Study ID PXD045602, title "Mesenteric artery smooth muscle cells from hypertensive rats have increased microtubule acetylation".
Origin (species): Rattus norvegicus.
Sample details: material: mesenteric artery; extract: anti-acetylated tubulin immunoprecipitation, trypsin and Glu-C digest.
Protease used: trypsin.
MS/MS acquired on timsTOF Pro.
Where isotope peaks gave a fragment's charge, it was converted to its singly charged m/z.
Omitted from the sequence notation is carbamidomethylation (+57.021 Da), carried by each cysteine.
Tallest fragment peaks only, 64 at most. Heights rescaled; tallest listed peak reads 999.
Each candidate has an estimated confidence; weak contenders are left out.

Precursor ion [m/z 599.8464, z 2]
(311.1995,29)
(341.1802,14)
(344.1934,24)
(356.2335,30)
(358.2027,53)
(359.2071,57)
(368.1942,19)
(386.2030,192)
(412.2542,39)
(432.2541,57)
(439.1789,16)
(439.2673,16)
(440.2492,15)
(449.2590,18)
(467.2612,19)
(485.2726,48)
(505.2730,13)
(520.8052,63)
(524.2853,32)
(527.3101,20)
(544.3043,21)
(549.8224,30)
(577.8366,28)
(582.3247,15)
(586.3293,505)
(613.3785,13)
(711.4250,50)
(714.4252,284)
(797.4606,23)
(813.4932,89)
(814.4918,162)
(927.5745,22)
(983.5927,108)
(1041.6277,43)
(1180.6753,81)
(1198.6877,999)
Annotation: y4 432.25, y6 +PG 586.33, y7 +K 714.43, y8 +V 813.49, y10 +GL 983.59, y11++ +G 520.81, b5 386.20, b6 +V 485.27, y3-NH3 358.20, b5-H2O 368.19, b6-H2O 467.26, parent 1198.69
Plausible peptides:
1) TGGGLVKPGGSLR [secure]
Theoretical neutral mass: 1197.6830 Da | Precursor mass error: -3.9 ppm | Intensity explained: 75% | Measured neutral mass: 1197.678 Da | Peptide ends: one end was not made by the enzyme | Order not fixed by the main ion series: T1-G2, G4-L5, P8-G9, G10-R13